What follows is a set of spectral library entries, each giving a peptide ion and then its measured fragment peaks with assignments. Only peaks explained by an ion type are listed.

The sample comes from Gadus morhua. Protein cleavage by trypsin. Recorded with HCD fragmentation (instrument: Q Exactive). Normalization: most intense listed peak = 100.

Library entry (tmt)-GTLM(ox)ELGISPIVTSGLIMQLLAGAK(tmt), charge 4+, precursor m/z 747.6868
183.149, 13 internal-PI-CO
201.123, 7 internal-IS
211.144, 14 internal-PI
230.170, 24 intact tag
258.145, 9 internal-GIS
260.106, 11 internal-MQ
298.176, 8 internal-ISP
310.212, 8 internal-PIV
376.275, 55 y1
447.312, 21 y2
501.323, 18 b3
504.334, 100 y3
575.371, 70 y4
648.358, 12 b4
688.455, 34 y5
713.402, 9 b5-CH4SO
777.401, 41 b5
801.539, 11 y6
883.508, 15 b7-CH4SO
890.485, 15 b6
947.506, 53 b7
1060.590, 17 b8
1129.612, 7 b9-H2O
1147.623, 16 b9
Match confidence: almost certain

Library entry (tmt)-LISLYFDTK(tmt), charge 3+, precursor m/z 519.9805
120.081, 98 immonium F
136.076, 100 immonium Y
230.170, 33 intact tag
235.108, 5 internal-FD-CO
263.102, 5 internal-FD
287.673, 3 y3-H2O^2
315.259, 9 a1
343.254, 25 b1
376.275, 39 y1
428.343, 3 a2
456.338, 25 b2
459.312, 4 y2-H2O
477.323, 66 y2
515.375, 5 a3
525.360, 31 b3-H2O
543.370, 88 b3
574.339, 21 y3-H2O
592.350, 60 y3
628.459, 20 a4
638.444, 26 b4-H2O
656.454, 71 b4
721.408, 9 y4-H2O
739.419, 23 y4
791.523, 9 a5
819.518, 24 b5
Match confidence: almost certain

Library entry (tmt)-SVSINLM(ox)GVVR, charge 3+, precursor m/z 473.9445
158.092, 10 y1-NH3
175.119, 43 y1
230.170, 60 intact tag
257.160, 16 y2-NH3
274.187, 10 y2
317.202, 14 b1
388.275, 7 a2
416.270, 28 b2
430.276, 57 y4
485.291, 32 b3-H2O
503.302, 100 b3
513.314, 40 y5-CH4SO
577.312, 20 y5
588.391, 12 a4
598.376, 9 b4-H2O
616.386, 29 b4
626.398, 19 y6-CH4SO
730.429, 49 b5
740.441, 13 y7-CH4SO
Match confidence: almost certain

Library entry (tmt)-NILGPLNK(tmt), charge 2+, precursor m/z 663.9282
230.170, 100 intact tag
316.218, 9 a1
344.213, 56 b1
376.275, 39 y1
429.301, 26 a2
457.296, 46 b2
490.318, 28 y2
570.381, 39 b3
603.402, 9 y3
627.402, 19 b4
655.415, 10 p-NH3^2
700.455, 27 y4
757.476, 53 y5
837.540, 6 b6
870.560, 31 y6
983.644, 9 y7
Match confidence: almost certain

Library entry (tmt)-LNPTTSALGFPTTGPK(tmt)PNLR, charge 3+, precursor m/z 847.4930
120.081, 69 immonium F
175.119, 31 y1
230.170, 100 intact tag
315.260, 20 a1
343.254, 38 b1
457.297, 70 b2
499.300, 18 y4
655.394, 100 b4
756.447, 16 b5
757.439, 19 y12^2
843.477, 19 b6
914.516, 51 b7
1010.632, 24 y7
1027.597, 22 b8
1042.586, 20 y18^2
1084.619, 50 b9
1111.677, 17 y8
1212.725, 16 y9
1231.688, 31 b10
1309.779, 97 y10
1513.869, 29 y12
Match confidence: almost certain